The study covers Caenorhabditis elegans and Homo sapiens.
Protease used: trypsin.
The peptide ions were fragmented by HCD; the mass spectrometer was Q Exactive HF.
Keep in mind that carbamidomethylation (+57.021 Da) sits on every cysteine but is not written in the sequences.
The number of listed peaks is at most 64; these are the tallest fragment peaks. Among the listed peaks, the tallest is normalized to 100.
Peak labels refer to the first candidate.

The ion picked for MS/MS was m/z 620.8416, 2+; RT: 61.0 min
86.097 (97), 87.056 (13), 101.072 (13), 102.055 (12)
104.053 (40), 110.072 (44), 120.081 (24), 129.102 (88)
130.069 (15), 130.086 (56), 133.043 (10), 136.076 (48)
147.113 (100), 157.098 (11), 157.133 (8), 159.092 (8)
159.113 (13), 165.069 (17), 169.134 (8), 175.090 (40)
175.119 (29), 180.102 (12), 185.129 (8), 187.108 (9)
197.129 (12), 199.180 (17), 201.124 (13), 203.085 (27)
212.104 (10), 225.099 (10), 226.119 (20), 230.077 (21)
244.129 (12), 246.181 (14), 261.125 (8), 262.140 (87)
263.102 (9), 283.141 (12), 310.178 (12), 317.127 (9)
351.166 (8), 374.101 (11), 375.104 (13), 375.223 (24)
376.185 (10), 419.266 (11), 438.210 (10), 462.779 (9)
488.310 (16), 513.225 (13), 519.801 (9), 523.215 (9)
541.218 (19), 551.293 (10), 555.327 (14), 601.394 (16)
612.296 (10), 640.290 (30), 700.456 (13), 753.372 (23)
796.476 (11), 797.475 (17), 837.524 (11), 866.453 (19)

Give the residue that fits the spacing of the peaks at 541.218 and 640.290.
Subtraction gives 99.072, which matches the residue mass of valine (V) (99.068).

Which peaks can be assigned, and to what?
  147.113 y1+ +K
  262.140 y2+ +D
  375.223 y3+ +I
  488.310 y4+ +L
  601.394 y5+ +I
  700.456 y6+ +V
  837.524 y7+ +H
  419.266 y7++
  462.779 y8++ +S
  519.801 y9++ +N
  555.327 y10++ +A
  203.085 b2+ +MA
  317.127 b3+ +N
  541.218 b5+ +SH
  640.290 b6+ +V
  753.372 b7+ +I
  866.453 b8+ +L
  129.102 y1-H2O+
  130.086 y1-NH3+
  244.129 y2-H2O+
  523.215 b5-H2O+
  175.090 a2+
  513.225 a5+
  612.296 a6+
  225.099 int. SH
  438.210 int. NSHV
  86.097 imm L/I
  87.056 imm N
  104.053 imm M
  110.072 imm H

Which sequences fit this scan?
MANSHVILIDK (firm, 99%)

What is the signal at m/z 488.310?
m/z 488.310: y4+, the last 4 residues (LIDK), charge 1+.

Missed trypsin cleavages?
It has none.

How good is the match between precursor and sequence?
theoretical_mz=620.8395; error=+3.3 ppm.

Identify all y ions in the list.
y1, y2, y3, y4, y5, y6, y7, y8, y9 and y10.